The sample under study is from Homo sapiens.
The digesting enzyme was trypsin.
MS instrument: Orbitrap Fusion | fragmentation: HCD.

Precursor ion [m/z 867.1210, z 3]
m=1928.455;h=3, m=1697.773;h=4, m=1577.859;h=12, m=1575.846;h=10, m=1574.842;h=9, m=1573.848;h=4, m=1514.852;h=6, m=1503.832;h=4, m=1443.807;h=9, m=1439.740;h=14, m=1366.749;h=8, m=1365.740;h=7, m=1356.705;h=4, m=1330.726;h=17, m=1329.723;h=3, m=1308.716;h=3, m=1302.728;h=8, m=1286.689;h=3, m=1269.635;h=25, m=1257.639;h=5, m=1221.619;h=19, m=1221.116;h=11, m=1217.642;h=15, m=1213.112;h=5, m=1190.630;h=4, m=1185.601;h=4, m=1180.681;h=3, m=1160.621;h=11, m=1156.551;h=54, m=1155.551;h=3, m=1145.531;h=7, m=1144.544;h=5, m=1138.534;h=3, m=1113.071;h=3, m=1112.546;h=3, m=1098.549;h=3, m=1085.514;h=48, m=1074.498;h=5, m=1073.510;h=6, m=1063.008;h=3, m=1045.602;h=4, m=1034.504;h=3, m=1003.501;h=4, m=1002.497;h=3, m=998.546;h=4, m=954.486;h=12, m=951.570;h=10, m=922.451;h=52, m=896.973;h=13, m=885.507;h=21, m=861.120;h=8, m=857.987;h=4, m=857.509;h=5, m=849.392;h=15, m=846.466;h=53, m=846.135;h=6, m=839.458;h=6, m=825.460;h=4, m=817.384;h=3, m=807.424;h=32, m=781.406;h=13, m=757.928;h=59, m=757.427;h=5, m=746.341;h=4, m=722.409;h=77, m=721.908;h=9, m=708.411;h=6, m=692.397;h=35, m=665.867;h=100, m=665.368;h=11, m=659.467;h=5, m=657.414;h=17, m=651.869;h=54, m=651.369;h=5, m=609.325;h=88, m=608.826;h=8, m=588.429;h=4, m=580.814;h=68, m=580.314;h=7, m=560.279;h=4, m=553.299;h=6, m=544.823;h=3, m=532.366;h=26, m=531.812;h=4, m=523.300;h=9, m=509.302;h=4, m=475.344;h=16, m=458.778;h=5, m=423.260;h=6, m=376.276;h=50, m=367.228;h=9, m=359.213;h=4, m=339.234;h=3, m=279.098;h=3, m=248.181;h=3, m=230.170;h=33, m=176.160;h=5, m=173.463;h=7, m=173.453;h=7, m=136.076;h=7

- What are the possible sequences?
  [+229.1629]-EK[+229.1629]EAEDGIIAYDDC[+57.0215]GVK[+229.1629]
Match confidence: 99%

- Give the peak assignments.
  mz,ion
665.867,b8 2+
609.325,b7 2+
722.409,b9 2+
580.814,b6 2+
757.928,b10 2+
1156.551,y8
922.451,y6
376.276,y1
1085.514,y7
692.397,y4
230.170,cleaved tag
807.424,y5
532.366,y3
1269.635,y9
1330.726,b8
475.344,y2
1217.642,b7
1439.740,y11
896.973,b12 2+
954.486,b13 2+
1160.621,b6
1443.807,b9
523.300,b5 2+
1302.728,a8
861.120,prec-H2O 3+
136.076,Imm-Y
1514.852,b10
423.260,b3 2+
839.458,b11 2+
458.778,b4 2+
1045.602,b5
359.213,b1
1112.546,b16 2+
1063.008,b15 2+
1034.504,b14 2+
279.098,int. YD
1138.534,y8-H2O
Likely interfering peptide: [+229.1629]-HGEIDYEAIVK[+229.1629] (2+, m/z 866.49): y3 588.429, y4 659.467, b5 781.406, y6 951.570, b7 1073.510, b8 1144.544, b9 1257.639, b10 1356.705, y10 1365.740